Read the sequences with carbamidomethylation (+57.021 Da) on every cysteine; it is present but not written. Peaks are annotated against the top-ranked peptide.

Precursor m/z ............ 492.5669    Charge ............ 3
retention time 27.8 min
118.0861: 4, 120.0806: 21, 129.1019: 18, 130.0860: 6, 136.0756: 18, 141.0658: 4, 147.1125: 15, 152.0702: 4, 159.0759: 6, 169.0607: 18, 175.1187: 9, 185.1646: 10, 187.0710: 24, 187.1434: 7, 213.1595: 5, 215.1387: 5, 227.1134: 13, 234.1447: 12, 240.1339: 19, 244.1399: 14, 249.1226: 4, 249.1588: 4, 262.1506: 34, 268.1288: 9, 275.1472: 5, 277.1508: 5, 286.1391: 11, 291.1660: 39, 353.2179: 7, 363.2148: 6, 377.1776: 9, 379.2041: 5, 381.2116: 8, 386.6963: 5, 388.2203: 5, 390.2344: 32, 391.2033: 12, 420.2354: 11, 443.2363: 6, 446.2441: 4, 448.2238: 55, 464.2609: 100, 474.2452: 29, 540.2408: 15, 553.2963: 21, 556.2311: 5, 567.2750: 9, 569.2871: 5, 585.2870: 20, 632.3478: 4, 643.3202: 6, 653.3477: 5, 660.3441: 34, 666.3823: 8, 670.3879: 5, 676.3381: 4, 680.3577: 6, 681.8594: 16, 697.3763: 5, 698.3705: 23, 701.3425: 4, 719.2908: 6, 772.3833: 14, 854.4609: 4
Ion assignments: nothing assigned
Putative IDs: unidentified
Neutral mass: 1474.679 Da

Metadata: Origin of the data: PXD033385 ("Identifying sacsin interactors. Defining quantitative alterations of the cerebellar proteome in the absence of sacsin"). The study's record names Homo sapiens and Mus musculus. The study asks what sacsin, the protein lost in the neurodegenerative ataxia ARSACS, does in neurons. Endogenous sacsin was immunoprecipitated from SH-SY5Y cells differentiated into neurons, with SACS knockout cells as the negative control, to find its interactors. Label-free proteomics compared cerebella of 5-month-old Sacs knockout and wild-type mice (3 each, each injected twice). Experimental condition: strain: C57BL/6; material: cerebellum; genotype: wild type; extract: whole tissue lysate (8 M urea); method: Orbitrap Exploris 480. Digestion of the proteins employed trypsin. Fragmentation was carried out by HCD.